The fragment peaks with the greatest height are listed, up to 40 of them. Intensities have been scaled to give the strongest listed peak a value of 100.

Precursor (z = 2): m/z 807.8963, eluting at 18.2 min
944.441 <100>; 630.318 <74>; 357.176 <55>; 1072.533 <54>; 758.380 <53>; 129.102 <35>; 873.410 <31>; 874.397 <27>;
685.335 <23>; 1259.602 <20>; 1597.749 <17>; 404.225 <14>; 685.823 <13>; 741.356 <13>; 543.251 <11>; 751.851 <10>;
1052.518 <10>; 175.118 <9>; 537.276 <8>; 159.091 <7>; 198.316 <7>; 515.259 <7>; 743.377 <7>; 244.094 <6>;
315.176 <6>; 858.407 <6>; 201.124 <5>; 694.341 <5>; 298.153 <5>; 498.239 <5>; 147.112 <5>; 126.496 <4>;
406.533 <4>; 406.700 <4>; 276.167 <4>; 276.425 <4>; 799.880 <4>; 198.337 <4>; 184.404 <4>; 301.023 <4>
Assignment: LDQWKADQPEQTR
Certainty: 0.99
Lower-ranked matches: none
Modified residues: none | Chemical formula: C69H107N21O24 | Error: -1.1 ppm | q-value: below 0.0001 | Source protein: Nuclear segregation protein (SMACR_01685, A0A8S9A1Y0) | Measured neutral mass: 1613.778 Da | Residues whose order the peaks leave open: L1-Q3, P9-E10
Ions assigned: immonium W = 159.091 | y1+ = 175.118 | a2+ = 201.124 | int(DQ) = 244.094 | y2+ = 276.167 | b3+ = 357.176 | y3+ = 404.225 | y4-H2O+ = 515.259 | b4+ = 543.251 | y5+ = 630.318 | y11-NH3++ = 685.335 | y6-NH3+ = 741.356 | y6+ = 758.380 | y7+ = 873.410 | y8+ = 944.441 | y9+ = 1072.533

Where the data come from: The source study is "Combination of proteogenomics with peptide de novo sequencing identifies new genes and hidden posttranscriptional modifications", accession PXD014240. The sample comes from Sordaria macrospora. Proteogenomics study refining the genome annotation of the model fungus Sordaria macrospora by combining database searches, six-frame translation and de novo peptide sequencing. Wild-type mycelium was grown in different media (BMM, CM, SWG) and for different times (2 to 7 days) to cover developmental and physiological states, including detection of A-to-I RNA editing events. Conditions of this sample: strain: R19027 (wild type); genotype: wild type; genome: PRJNA391581; material: mycelium; time: 7 days; medium: BMM liquid medium; method: trypsin digestion, pH 8. The digest was prepared with trypsin.